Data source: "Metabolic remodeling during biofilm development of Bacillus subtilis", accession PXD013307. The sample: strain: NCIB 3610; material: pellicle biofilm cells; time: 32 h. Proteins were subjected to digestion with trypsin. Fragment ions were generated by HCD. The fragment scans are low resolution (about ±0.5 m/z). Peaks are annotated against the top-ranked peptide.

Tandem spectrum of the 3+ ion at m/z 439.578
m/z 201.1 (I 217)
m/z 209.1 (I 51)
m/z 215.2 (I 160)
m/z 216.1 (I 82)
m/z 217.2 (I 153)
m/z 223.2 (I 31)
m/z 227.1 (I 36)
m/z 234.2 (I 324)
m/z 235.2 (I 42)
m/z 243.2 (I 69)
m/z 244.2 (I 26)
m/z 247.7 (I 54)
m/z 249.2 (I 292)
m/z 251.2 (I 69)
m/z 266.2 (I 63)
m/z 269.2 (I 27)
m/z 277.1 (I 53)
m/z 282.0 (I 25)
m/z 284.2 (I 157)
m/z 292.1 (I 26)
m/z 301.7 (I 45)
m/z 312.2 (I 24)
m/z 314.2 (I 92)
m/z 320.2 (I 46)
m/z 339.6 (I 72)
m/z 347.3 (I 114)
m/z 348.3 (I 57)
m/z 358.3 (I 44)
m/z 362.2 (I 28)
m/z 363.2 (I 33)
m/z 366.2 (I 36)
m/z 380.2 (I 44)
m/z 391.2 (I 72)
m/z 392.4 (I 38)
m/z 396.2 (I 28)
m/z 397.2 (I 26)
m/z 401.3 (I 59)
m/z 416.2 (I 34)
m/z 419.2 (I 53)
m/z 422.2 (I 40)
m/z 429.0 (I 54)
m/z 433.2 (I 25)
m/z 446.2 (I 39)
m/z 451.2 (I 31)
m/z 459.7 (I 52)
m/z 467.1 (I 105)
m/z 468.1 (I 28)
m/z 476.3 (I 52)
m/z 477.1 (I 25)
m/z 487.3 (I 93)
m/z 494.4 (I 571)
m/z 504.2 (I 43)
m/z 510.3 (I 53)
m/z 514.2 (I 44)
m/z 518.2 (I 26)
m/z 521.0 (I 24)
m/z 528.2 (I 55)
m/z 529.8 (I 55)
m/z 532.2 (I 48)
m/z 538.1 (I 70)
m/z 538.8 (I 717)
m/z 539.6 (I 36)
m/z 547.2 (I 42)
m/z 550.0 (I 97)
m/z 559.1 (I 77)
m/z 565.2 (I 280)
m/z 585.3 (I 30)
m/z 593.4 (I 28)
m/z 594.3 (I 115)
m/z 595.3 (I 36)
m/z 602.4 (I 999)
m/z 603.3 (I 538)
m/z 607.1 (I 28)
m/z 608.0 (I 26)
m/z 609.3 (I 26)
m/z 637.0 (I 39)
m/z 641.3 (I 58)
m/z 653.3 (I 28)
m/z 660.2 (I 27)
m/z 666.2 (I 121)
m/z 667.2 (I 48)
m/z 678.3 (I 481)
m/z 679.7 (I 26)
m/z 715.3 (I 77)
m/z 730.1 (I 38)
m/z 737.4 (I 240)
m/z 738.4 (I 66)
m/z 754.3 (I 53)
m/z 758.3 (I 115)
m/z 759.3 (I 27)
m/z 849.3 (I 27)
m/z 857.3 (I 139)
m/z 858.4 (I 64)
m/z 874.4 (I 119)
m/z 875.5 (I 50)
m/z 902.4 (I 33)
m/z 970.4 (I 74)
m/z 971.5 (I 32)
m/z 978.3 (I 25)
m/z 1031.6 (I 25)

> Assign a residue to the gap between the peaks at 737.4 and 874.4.
The gap comes to 137.0. The residue that fits is histidine (H), residue mass 137.1.

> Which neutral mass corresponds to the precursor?
That works out to 1315.712 Da: (m/z − 1.00728) × 3.

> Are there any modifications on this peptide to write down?
None.

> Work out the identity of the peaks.
201.1 → b2
217.2 → y2-NH3
234.2 → y2
347.3 → y3
446.2 → y4
494.4 → y9++
550.0 → y10-H2O++
602.4 → y11++
609.3 → y5
666.2 → y6
667.2 → y6 iso1
737.4 → y7
738.4 → y7 iso1
857.3 → y8-NH3
858.4 → y8-NH3 iso1
874.4 → y8
875.5 → y8 iso1
970.4 → b9
971.5 → b9 iso1

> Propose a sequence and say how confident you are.
LSELHAGYVISK
Certainty: near certain

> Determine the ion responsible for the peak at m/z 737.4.
The signal at m/z 737.4 corresponds to y7, namely the last 7 residues (AGYVISK), charge 1+.